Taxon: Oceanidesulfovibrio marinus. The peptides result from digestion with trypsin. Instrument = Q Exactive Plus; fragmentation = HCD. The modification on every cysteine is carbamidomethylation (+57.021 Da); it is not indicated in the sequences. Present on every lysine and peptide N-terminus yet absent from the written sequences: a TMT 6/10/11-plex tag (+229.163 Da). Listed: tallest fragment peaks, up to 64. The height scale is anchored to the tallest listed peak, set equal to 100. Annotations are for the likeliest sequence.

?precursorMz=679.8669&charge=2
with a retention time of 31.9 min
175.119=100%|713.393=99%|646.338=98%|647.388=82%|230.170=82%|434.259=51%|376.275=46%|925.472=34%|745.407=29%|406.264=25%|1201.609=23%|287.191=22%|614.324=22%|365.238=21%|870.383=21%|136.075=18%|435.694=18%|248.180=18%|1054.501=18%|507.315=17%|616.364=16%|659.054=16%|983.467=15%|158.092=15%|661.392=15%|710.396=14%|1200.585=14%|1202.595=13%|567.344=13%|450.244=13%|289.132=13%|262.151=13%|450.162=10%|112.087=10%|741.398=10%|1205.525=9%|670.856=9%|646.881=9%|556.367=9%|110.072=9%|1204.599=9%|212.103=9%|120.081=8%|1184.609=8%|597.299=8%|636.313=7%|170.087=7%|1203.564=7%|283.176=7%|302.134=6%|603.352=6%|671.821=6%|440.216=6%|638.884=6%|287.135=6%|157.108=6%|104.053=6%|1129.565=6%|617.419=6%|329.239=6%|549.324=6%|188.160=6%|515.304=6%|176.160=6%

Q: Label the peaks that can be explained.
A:
imm R-NH3 112.09
imm F 120.08
y1-H2O 157.11
y1-NH3 158.09
y1 175.12
internal-PGG 212.10
tag ion 230.17
y2-NH3 287.14
b1 287.19
a2 406.26
b2 434.26
internal-PGGVE 440.22
y6-NH3 597.30
y6 614.32
b4 646.34
parent-H2O++ 670.86
y7 713.39
b5 745.41
y9 925.47
b10 1184.61

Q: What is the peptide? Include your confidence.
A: GFPDVPGGVER [firm, 99%]

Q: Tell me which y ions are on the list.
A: y1, y6, y7 and y9.

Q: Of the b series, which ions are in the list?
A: b1, b2, b4, b5 and b10.

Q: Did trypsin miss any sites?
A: Missed cleavages: none.